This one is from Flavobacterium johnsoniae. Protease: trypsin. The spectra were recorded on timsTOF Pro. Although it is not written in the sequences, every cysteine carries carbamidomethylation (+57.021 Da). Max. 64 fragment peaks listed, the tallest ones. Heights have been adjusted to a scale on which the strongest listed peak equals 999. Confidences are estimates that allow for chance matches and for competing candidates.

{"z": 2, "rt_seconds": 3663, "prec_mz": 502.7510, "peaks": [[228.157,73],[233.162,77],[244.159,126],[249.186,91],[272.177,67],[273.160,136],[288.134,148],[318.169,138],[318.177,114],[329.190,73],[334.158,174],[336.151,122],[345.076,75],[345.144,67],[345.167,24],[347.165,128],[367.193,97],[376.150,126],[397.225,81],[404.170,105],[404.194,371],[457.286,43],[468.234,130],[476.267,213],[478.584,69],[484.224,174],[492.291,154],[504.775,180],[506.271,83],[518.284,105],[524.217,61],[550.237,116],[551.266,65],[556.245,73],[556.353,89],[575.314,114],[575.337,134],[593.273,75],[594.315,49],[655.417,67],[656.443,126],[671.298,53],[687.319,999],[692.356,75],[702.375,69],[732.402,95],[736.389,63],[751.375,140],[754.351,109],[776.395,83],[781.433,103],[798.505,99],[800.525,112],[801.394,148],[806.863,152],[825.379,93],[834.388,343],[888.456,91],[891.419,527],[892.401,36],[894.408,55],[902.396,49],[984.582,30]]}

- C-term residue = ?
  Arginine, i.e. R.

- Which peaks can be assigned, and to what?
  347.17 is y3, 404.19 is y4, 687.32 is y6, 834.39 is y7, 891.42 is y8, 318.18 is b3, 484.22 is y5-NH3

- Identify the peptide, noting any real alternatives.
  LGFWPGGDR
Certainty: 0.98
Competing matches: none

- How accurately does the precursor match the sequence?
  Referenced to the computed m/z of 502.7511, the error is -0.1 ppm.

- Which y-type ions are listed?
  y3, y4, y6, y7 and y8.

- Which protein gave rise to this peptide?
  Phosphoenolpyruvate carboxylase (SAMN05444388_11547, A0A1M5UYW8), residues 238 to 246 (not unique: other genes encoding it, 1).

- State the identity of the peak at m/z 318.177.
  The peak at m/z 318.177 belongs to b3, i.e. the first 3 residues (LGF), charge 1+.